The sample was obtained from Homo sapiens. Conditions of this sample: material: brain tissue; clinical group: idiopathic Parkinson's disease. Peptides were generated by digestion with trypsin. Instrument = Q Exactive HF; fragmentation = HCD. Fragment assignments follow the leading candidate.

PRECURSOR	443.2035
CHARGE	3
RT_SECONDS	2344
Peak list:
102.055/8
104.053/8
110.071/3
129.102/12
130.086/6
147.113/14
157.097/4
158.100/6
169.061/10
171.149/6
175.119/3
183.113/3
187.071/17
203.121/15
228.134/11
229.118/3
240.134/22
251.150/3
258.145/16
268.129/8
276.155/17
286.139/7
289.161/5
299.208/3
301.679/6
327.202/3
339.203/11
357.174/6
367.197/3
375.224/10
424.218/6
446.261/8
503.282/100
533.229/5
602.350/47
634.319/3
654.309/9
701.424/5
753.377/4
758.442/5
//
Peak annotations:
175.119  y1 +R
289.161  y2 +N
533.229  y4 +ED
102.055  immonium E
104.053  immonium M
Possible sequences:
1. KGSYMEVEDNR	uncertain
Observed mass: 1326.589 Da